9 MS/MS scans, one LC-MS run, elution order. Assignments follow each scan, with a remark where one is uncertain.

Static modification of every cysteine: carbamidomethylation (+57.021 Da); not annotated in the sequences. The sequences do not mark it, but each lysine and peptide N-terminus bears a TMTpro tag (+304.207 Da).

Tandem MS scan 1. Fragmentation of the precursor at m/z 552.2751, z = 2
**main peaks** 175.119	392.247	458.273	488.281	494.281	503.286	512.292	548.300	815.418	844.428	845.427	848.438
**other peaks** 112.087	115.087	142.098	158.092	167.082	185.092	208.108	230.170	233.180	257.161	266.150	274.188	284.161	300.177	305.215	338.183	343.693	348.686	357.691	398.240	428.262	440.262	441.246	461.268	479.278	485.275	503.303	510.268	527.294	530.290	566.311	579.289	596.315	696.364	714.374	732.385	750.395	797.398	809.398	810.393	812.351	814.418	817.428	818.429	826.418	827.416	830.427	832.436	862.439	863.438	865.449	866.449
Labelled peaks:
175.119  y1 +R
274.188  y2 +V
458.273  y4 +PS
392.247  b1 +S
479.278  b2 +S
158.092  y1-17
257.161  y2-17
440.262  y4-18
441.246  y4-17
527.294  y5-98
461.268  b2-18
548.300  b3-98
732.385  b5-98
812.351  b5-18
503.286  p-98^2
167.082  int(PS-18)
185.092  int(PS)
266.150  int(PSV-18)
284.161  int(PSV)
112.087  immonium R-17
305.215  intact tag
Best match: SSS[Phospho]PSVR
Estimated probability: 99%
Mass error: +1.1 ppm; Explained intensity: 49%

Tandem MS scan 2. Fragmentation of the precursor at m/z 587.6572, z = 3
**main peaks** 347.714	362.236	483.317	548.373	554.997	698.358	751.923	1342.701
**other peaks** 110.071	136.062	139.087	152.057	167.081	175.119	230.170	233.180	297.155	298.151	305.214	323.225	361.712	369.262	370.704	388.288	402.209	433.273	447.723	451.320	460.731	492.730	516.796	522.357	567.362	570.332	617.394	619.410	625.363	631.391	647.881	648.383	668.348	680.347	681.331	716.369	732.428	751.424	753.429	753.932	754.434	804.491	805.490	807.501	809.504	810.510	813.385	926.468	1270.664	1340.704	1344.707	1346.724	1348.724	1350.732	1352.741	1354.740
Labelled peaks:
175.119  y1 +R
369.262  b1^2 +K
483.317  b3^2 +LD
567.362  b5^2 +PA
631.391  b6^2 +Q
402.209  y4-98
698.358  y7-98
813.385  y8-98
926.468  y9-98
554.997  p-98^3
297.155  int(PAQ)
305.214  intact tag
Best match: KLDPAQS[Phospho]ASR
Estimated probability: 50%
Other possibilities: KLDPAQSAS[Phospho]R (45%)
The fragments leave the site open.

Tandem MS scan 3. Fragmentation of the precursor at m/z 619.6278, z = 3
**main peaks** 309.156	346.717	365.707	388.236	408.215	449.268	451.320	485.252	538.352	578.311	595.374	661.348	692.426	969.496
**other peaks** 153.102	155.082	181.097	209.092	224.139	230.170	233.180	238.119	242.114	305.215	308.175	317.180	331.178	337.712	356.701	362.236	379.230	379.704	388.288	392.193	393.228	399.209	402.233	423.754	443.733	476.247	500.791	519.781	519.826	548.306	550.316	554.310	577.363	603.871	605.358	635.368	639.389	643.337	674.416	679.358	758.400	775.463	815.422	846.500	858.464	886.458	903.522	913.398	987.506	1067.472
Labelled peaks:
451.320  y1 +K
538.352  y2 +S
595.374  y3 +G
692.426  y4 +P
346.717  y4^2
362.236  b1 +G
449.268  b2 +S
578.311  b3 +E
913.398  b6 +T[Phospho]PG
577.363  y3-18
674.416  y4-18
337.712  y4-18^2
775.463  y5-98
388.236  y5-98^2
846.500  y6-98
423.754  y6-98^2
903.522  y7-98
500.791  y8-98^2
661.348  b4-98
758.400  b5-98
815.422  b6-98
886.458  b7-98
1067.472  b8-98
550.316  a3
155.082  int(PG)
242.114  int(PGS)
305.215  intact tag
Best match: GSET[Phospho]PGAT[Phospho]PGSK
Estimated probability: 99%
Mass error: +0.0 ppm; Explained intensity: 63%

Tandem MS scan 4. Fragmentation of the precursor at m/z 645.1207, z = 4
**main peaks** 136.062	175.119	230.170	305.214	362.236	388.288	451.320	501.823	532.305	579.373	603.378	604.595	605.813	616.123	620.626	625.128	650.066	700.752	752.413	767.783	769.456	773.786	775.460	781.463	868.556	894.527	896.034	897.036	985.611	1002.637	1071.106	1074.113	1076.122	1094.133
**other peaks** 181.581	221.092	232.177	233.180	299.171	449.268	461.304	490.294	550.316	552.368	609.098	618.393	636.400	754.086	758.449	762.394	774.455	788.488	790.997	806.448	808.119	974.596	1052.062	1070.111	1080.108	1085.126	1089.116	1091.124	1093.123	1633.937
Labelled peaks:
451.320  y1 +K
579.373  y2 +Q
636.400  y3 +G
1002.637  y6 +PLR
501.823  y6^2
362.236  b1 +G
449.268  b2 +S
550.316  b3 +T
762.394  b5 +PD
618.393  y3-18
985.611  y6-17
532.305  b3-18
620.626  p-98^4
305.214  intact tag
Best match: GSTPDS[Phospho]TLKPLRGQK
Estimated probability: 45%
Other possibilities: GSTPDST[Phospho]LKPLRGQK (30%); GST[Phospho]PDSTLKPLRGQK (20%)
The fragments leave the site open.

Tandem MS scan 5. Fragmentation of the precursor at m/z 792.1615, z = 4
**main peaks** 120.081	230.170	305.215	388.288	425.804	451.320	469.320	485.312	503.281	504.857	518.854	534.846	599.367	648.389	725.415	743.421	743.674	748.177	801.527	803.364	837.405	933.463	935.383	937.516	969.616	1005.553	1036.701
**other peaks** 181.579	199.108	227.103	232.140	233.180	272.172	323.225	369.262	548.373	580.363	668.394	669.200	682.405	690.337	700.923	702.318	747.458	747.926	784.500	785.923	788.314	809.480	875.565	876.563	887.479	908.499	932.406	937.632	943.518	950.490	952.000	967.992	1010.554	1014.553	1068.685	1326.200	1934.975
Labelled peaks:
451.320  y1 +K
682.405  y4 +GSS
908.499  y6 +PE
1005.553  y7 +P
503.281  y7^2
788.314  b5
935.383  b6 +F
690.337  b5-98
837.405  b6-98
950.490  b7-98
120.081  immonium F
305.215  intact tag
Best match: GSS[Phospho]DGFIVPPNKDGTPPEGSSK
Estimated probability: 50%
Other possibilities: GS[Phospho]SDGFIVPPNKDGTPPEGSSK (40%)
The fragments leave the site open.

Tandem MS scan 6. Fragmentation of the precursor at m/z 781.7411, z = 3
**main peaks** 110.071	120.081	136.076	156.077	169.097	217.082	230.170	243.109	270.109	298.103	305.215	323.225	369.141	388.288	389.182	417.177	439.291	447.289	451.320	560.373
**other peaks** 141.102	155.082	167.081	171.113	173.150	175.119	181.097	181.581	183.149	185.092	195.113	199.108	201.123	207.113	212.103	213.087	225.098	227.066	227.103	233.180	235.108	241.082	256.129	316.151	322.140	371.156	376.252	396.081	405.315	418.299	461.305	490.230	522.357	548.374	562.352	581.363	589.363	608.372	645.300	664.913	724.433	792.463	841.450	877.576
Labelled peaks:
451.320  y1 +K
548.374  y2 +P
376.252  b1 +A
447.289  b2 +A
110.071  immonium H
305.215  intact tag
Best match: AADVS[Phospho]VTHRPPLS[Phospho]PK
Estimated probability: 50%
Other possibilities: AADVS[Phospho]VT[Phospho]HRPPLSPK (25%); AADVSVT[Phospho]HRPPLS[Phospho]PK (15%)
The fragments leave the site open.

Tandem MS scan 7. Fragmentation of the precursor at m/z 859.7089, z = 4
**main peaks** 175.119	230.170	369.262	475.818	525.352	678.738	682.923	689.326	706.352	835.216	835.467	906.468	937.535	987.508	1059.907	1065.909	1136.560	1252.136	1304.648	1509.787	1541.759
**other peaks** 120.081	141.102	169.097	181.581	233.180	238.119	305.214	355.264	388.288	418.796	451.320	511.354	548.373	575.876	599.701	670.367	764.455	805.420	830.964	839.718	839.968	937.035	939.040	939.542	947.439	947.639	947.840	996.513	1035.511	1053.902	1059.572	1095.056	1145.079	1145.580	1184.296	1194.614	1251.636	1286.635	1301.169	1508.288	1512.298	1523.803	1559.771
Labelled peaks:
175.119  y1 +R
706.352  y6
805.420  y7 +V
906.468  y8 +T
1035.511  y9 +E
1136.560  y10 +T
1304.648  y12 +PA
369.262  b1^2 +K
418.796  b2^2 +V
475.818  b3^2 +N
525.352  b4^2 +V
575.876  b5^2 +T
682.923  b7^2 +VD
764.455  b8^2 +Y
599.701  b10^3 +IR
689.326  y6-17
1286.635  y12-18
1541.759  y15-98
987.508  y18-98^2
1145.079  y21-98^2
1194.614  y22-98^2
1251.636  y23-98^2
1301.169  y24-98^2
835.216  p-98^4
141.102  int(PA-28)
169.097  int(PA)
120.081  immonium F
305.214  intact tag
835.467  p-98^4 iso1
1145.580  y21-98^2 iso1
1252.136  y23-98^2 iso1
Best match: KVNVTVDYIRPAS[Phospho]PATETVPAFSER
Estimated probability: 99%
Mass error: -0.9 ppm; Explained intensity: 61%

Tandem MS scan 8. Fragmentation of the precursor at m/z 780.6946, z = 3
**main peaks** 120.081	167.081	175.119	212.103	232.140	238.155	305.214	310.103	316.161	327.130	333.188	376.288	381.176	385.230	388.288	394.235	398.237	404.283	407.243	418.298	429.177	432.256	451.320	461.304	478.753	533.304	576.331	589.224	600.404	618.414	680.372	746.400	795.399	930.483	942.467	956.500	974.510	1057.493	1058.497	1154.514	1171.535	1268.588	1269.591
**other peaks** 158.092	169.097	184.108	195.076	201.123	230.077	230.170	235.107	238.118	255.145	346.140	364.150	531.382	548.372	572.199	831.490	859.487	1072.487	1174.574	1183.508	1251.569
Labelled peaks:
175.119  y1 +R
232.140  y2 +G
333.188  y3 +T
432.256  y4 +V
533.304  y5 +T
680.372  y6 +F
795.399  y7 +D
942.467  y8 +F
1057.493  y9 +D
1171.535  y10 +N
1268.588  y11 +P
404.283  b1 +V
461.304  b2 +G
576.331  b3 +D
1072.487  b7
158.092  y1-17
316.161  y3-17
1154.514  y10-17
1251.569  y11-17
746.400  b5-98
859.487  b6-98
974.510  b7-98
376.288  a1
184.108  int(PN-28)
201.123  int(SL)
212.103  int(PN)
230.077  int(ND)
327.130  int(DPN)
346.140  int(DFT-18)
364.150  int(DFT)
589.224  int(PNDFD)
120.081  immonium F
305.214  intact tag
1058.497  y9 iso1
1269.591  y11 iso1
Best match: VGDT[Phospho]SLDPNDFDFTVTGR
Estimated probability: 60%
Other possibilities: VGDTS[Phospho]LDPNDFDFTVTGR (40%)
The fragments leave the site open.

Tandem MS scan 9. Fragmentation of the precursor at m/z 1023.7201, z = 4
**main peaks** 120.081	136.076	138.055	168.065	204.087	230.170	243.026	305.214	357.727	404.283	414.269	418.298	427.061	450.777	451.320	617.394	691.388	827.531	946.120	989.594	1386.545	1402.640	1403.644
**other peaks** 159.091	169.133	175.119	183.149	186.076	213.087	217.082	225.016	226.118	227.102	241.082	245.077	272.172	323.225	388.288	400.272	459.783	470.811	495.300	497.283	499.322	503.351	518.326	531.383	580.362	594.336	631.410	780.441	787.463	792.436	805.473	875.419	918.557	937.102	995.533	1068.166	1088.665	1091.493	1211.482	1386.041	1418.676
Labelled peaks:
451.320  y1 +K
580.362  y2 +E
780.441  y4 +AE
995.533  y7 +GSA
518.326  b2 +NV
631.410  b3 +L
805.473  b5 +SS
918.557  b6 +L
989.594  b7 +A
1088.665  b8 +V
691.388  y3-18
787.463  b5-18
136.076  immonium Y
305.214  intact tag
Best match: NVLSSLAVYAEDS[Phospho]EPES[Phospho]DGEAGIEAVGSAAEEK
Estimated probability: 35%
Other possibilities: NVLSSLAVY[Phospho]AEDS[Phospho]EPESDGEAGIEAVGSAAEEK (25%); NVLSSLAVY[Phospho]AEDSEPES[Phospho]DGEAGIEAVGSAAEEK (20%); something else (20%)
The fragments leave the site open.

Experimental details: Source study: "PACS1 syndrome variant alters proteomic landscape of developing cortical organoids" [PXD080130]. Organism: Homo sapiens. Conditions of this sample: material: cortical organoids. Proteins were proteolysed with trypsin. Fragmentation by HCD; spectra measured on Orbitrap Fusion Lumos.